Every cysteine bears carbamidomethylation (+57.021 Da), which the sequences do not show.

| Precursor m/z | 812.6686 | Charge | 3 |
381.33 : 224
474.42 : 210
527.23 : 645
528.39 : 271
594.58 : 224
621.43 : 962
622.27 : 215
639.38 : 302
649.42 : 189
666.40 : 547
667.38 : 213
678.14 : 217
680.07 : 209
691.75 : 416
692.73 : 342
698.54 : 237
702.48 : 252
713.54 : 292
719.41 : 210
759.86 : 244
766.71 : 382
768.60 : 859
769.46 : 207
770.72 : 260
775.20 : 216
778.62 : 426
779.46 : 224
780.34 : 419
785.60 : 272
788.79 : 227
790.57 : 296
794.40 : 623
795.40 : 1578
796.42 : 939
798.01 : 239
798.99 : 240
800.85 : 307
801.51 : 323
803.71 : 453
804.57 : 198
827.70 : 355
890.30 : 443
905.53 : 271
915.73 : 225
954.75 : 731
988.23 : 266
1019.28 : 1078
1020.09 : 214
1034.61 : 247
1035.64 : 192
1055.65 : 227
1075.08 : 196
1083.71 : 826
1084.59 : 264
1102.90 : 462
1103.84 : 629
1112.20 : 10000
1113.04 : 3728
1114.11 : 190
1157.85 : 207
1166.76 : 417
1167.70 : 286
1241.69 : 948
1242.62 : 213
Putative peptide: NVGEEEDEERGSAEDAQEDAEK [confident, 99%]
Chemical formula: C94H146N28O48
Theoretical neutral mass: 2434.9844 Da
Intensity explained: 34%
Backbone bonds with an ion: 6 of 21
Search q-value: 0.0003
Measured neutral mass: 2434.984 Da
Residues the ladder does not order: N1-V2, E5-S12, A13-E14, D15-A16, Q17-K22
What each peak is:
- 666.40: b12++
- 719.41: y6+
- 905.53: y8+
- 1019.28: y18++
- 1083.71: y19++
- 1112.20: y20++

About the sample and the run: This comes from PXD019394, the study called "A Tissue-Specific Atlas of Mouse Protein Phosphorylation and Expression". The analysed material came from Mus musculus. Sample details: run type: fraction series; material: brain; extract: whole proteome, in-gel tryptic digest; fraction: 4. Digest: trypsin. For these measurements the instrument was LTQ Orbitrap and fragmentation was done by CID. Fragment m/z values are accurate only to about 0.5.